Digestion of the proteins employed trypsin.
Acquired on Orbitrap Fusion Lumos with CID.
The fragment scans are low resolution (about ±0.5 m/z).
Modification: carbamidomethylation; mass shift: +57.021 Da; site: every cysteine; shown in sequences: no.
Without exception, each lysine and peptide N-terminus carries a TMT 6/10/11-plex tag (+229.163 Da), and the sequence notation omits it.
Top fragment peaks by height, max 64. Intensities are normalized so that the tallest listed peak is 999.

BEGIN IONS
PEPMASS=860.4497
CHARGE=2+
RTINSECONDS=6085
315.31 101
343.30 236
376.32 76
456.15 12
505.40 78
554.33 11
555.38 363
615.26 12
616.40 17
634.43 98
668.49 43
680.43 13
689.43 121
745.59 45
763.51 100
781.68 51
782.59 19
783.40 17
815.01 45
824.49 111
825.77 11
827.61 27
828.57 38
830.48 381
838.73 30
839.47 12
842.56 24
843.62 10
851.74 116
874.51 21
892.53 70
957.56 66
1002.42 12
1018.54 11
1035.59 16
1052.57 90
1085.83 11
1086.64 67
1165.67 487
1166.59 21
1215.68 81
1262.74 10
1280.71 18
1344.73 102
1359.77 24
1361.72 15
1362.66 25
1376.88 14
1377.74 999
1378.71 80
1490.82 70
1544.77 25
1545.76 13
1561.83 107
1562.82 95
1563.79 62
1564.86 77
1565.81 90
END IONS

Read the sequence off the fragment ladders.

Precursor (2+) at m/z 860.4497: neutral mass 1718.885 Da.

Reading from the C-terminal end, the y series starts at water plus a proton (19.018):
y1 376.32: +357.30 = K(+229.16)
y2 505.40: +129.08 = E
y3 634.43: +129.03 = E
y4 763.51: +129.08 = E
y5 892.53: +129.02 = E
y6 1052.57: +160.04 = C(+57.02)
y7 1165.67: +113.10 = L/I
y9 1377.74: +212.07 = maybe D + P, or L/I + V; order not shown
From the last y ion to the whole peptide (MH+): 342.15 = L/I with the terminal +229.16

b series, reading in from the N-terminus, initial value a proton (1.007):
b1 343.30: +342.29 = L/I with the terminal +229.16
b3 555.38: +212.08 = maybe D + P, or L/I + V; order not shown
b4 668.49: +113.11 = L/I
b5 828.57: +160.08 = C(+57.02)
b6 957.56: +128.99 = E
b7 1086.64: +129.08 = E
b8 1215.68: +129.04 = E
b9 1344.73: +129.05 = E
Last b ion to MH+ minus water: 357.15 = K(+229.16)

From these steps alone: L[212.08]LCEEEEK. L stands for leucine or isoleucine, which have the same mass.

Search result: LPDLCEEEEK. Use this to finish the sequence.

212.08: PD, 212.080 by calculation
Peptide mass: 1718.880 Da (calculated).

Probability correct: 0.99
Peak assignments:
y9 1377.74
y7 1165.67
b3 555.38
b1 343.30
y9²⁺ 689.43
prec-H2O²⁺ 851.74
b9 1344.73
a1 315.31
y4 763.51
y3 634.43
y6 1052.57
b8 1215.68
y9 isotope 1378.71
y2 505.40
y1 376.32
y5 892.53
b7 1086.64
b6 957.56
y4-H2O 745.59
b4 668.49
b5 828.57
y9-H2O 1359.77
y7 isotope 1166.59
y5-H2O 874.51